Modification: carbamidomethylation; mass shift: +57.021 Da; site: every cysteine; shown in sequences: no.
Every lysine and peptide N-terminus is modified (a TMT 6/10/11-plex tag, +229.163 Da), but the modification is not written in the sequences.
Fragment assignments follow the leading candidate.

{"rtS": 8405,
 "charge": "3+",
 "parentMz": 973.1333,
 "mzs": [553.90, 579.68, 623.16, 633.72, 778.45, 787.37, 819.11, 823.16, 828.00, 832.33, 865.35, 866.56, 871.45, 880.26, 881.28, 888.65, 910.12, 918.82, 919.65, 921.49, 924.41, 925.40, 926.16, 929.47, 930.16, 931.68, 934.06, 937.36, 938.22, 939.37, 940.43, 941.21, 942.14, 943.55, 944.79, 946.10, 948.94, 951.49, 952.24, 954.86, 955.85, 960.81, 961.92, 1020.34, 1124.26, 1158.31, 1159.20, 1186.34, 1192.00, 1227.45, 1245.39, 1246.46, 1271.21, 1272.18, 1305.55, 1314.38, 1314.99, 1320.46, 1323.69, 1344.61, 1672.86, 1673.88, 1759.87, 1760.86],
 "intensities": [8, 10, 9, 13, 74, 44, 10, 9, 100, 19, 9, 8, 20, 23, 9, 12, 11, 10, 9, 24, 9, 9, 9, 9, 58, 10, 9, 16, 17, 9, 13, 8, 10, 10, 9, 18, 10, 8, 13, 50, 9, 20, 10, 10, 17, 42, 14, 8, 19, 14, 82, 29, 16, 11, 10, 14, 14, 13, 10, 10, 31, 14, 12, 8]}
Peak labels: 828.00 is b13-H2O²⁺ | 1245.39 is y12 | 778.45 is b12-H2O²⁺ | 787.37 is b12²⁺ | 1158.31 is y11 | 1672.86 is b13 | 1246.46 is y12 M+1 | 880.26 is b14²⁺ | 871.45 is b14-H2O²⁺ | 832.33 is y8 | 1124.26 is b8 | 1271.21 is b9 | 1159.20 is y11 M+1 | 1673.88 is b13 M+1 | 1314.38 is b23-H2O²⁺ | 1272.18 is b9 M+1 | 1323.69 is b23²⁺ | 1344.61 is y13 | 579.68 is y11²⁺ | 623.16 is y12²⁺ | 823.16 is b5 | 924.41 is b6
Best match: SCQSMTSLFSNTVSPTQDGTSSLPR
Match confidence: highly likely, 90%
PTMs: only the fixed ones | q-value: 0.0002

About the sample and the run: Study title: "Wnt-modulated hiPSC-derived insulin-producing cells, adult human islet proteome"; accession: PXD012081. Sample origin: Homo sapiens. The study tests whether modulating Wnt signalling (WNT3A, WNT4, WNT5A, WNT5B, WNT5A plus WNT5B, or the tankyrase inhibitor G007-LK) helps hiPSC-derived stage 7 insulin-producing cells mature toward adult human islets. Cells from three hiPSC lines at stages S6, S7 day 7, S7 day 14 and Wnt-modulated S7 cells, together with pooled adult human islets, were compared by TMT 11-plex global proteomics. Each LC-MS run is one basic-pH fraction of a multiplexed pool, so each run holds all conditions. Sample conditions: run type: fraction series; material: hiPSC-derived pancreatic endocrine cells and adult pancreatic islets (mixed in TMT pool); extract: basic pH reversed-phase peptide fraction. Digestion protease: trypsin. Setup: Orbitrap Fusion, CID. Low-resolution MS/MS; allow 0.5 m/z on fragment masses.